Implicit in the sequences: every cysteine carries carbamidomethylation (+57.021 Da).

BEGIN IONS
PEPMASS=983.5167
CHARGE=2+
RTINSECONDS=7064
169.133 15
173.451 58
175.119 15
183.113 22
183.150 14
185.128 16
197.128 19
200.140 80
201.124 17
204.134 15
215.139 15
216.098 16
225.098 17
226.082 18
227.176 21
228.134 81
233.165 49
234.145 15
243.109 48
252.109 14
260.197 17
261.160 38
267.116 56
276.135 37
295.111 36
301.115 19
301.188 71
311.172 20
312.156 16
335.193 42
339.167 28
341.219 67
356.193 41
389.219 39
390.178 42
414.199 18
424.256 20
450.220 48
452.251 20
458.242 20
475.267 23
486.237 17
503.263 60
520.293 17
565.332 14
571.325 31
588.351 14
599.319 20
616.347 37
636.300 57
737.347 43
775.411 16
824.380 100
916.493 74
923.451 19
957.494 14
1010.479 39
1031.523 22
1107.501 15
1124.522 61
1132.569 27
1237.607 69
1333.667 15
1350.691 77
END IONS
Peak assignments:
y2+ +SK: 234.145
y3+ +T: 335.193
y4+ +D: 450.220
y5+ +W: 636.300
y6+ +T: 737.347
y7+ +S: 824.380
y8+ +V: 923.451
y9+ +S: 1010.479
y10+ +N: 1124.522
y11+ +L: 1237.607
y12+ +L: 1350.691
b2+ +IF: 261.160
b3+ +Q: 389.219
b4+ +N: 503.263
b5+ +I: 616.347
y10-NH3+: 1107.501
y12-NH3+: 1333.667
b4-NH3+: 486.237
b5-NH3+: 599.319
a2+: 233.165
a4+: 475.267
a5+: 588.351
internal NI-CO: 200.140
internal IL: 227.176
internal NI: 228.134
internal QN: 243.109
internal FQ: 276.135
internal NIL: 341.219
internal QNI: 356.193
internal FQN: 390.178
Interpretation: IFQNILLNSVSTWDTSK, secure, 99%
Modified residues: none
Elemental formula: C89H140N22O28
Calculated monoisotopic mass: 1965.0207 Da
Matched intensity: 61%
Backbone bonds with an ion: 14 of 16
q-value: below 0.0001
Protein's organism: Fusobacterium nucleatum
Neutral mass: 1965.019 Da

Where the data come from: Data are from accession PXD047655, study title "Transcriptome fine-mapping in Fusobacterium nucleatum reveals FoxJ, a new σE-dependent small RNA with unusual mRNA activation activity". The analysed material came from Fusobacterium nucleatum subsp. nucleatum ATCC 23726. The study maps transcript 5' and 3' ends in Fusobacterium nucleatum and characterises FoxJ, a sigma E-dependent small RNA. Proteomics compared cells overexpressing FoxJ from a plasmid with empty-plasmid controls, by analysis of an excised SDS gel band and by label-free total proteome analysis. Recorded for this sample: strain: ATCC 23726; material: cells; genome: NZ_CP028109.1. Protein digestion was performed with trypsin. Spectra were recorded on Orbitrap Fusion using HCD fragmentation.